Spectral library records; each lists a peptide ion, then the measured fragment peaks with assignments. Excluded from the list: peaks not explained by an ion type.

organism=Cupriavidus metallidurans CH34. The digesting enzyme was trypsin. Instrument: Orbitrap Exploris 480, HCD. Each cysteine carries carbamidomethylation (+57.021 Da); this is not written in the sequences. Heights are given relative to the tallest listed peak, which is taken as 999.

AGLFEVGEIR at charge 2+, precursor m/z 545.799
120.081	999	imm. F
129.066	86	b2
143.118	193	int(GL-CO)
158.092	83	y1-NH3
171.113	89	int(GL)
175.119	462	y1
187.071	122	int(GE)
233.165	94	int(LF-CO)
242.150	257	b3
249.122	119	int(FE-CO)
261.157	146	int(LF)
271.177	91	y2-NH3
277.118	141	int(FE)
288.203	301	y2
474.267	347	y4
573.337	537	y5
684.370	87	y6-H2O
702.376	645	y6
849.446	588	y7
Chance of being right: 99%

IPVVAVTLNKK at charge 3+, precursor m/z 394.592
129.102	999	y1-H2O
130.087	340	y1-NH3
147.112	501	y1
275.208	231	y2
296.197	290	int(PVV)
367.234	708	int(PVVA)
389.252	455	y3
436.787	201	y8++
466.303	232	int(PVVAV)
502.335	526	y4
603.380	566	y5
702.454	278	y6
773.488	516	y7
872.556	604	y8
Chance of being right: 99%

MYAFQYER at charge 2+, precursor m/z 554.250
120.081	248	imm. F
136.075	597	imm. Y
158.093	83	y1-NH3
175.118	384	y1
207.113	113	int(YA-CO)
235.107	78	int(YA)
267.116	999	a2
295.111	184	b2
347.171	90	int(AFQ)
366.151	90	b3
467.222	131	y3
578.261	80	y4-NH3
595.286	127	y4
742.352	442	y5
813.392	875	y6
976.449	339	y7
Chance of being right: 99%

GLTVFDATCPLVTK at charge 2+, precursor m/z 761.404
171.113	475	b2
244.165	344	a3
248.160	256	y2
254.150	999	b3-H2O
272.160	602	b3
347.229	160	y3
353.222	156	b4-H2O
557.366	493	y5
717.396	173	y6
818.441	184	y7
889.478	238	y8
1004.507	305	y9
1151.574	472	y10
Chance of being right: 99%

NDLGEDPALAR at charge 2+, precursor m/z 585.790
158.092	80	y1-NH3
159.076	77	int(GE-CO)
169.097	91	int(PA)
171.112	167	int(LG)
175.119	297	y1
185.092	75	int(DP-CO)
185.127	60	int(AL)
187.071	203	int(GE)
202.082	214	a2
213.088	109	int(DP)
230.077	541	b2
246.155	58	y2
286.140	235	int(DLG)
326.135	59	b3-NH3
343.161	96	b3
527.329	999	y5
642.357	103	y6
771.400	59	y7
828.422	507	y8
941.506	151	y9
Chance of being right: 99%